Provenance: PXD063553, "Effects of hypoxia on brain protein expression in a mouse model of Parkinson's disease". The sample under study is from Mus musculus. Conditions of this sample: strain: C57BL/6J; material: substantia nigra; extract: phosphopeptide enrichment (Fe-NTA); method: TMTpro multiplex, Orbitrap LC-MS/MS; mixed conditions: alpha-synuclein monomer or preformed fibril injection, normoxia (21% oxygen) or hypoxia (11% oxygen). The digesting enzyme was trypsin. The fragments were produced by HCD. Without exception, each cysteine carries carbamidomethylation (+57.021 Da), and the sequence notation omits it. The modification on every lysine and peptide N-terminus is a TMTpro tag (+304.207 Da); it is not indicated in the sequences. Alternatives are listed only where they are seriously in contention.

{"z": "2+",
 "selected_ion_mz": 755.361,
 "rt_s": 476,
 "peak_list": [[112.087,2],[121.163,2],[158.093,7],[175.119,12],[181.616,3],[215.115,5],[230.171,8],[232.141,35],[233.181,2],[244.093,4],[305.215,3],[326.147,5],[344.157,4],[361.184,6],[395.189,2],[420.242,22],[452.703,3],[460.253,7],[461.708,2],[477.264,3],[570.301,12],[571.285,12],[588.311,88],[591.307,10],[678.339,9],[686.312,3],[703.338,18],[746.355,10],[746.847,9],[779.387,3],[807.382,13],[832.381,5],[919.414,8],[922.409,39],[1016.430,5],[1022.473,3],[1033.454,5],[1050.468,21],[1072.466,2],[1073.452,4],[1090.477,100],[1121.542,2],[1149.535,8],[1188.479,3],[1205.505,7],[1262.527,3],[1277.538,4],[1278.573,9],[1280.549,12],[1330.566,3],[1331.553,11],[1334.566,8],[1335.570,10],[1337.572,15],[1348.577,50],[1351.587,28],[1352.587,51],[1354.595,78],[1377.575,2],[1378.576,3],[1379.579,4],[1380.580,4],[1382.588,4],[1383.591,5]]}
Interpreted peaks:
R-NH3 immonium	112.087
y1-NH3	158.093
y1	175.119
y2-NH3	215.115
y2	232.141
int. DQ	244.093
whole tag	305.215
y3-NH3	344.157
y3	361.184
b1	420.242
y4	460.253
b2	477.264
y5-H2O	570.301
y5-NH3	571.285
y5	588.311
b3	591.307
b4	678.339
y6-NH3	686.312
y6	703.338
p-H2O²⁺	746.355
p-NH3²⁺	746.847
a5	779.387
b5	807.382
y7	832.381
y8	919.414
b6	922.409
y9-NH3	1016.430
a7	1022.473
y9	1033.454
b7	1050.468
y10-H2O	1072.466
y10-NH3	1073.452
y10	1090.477
a8	1121.542
b8	1149.535
b9	1278.573
Candidate peptides:
1) DGNSEDQVEGR (0.99)
Modified residues: only the fixed ones
Elemental formula: C53[13C]7H97N17[15N]2O26
Share of listed intensity explained: 60%
Bonds covered: 10 of 10
Measured neutral mass: 1508.707 Da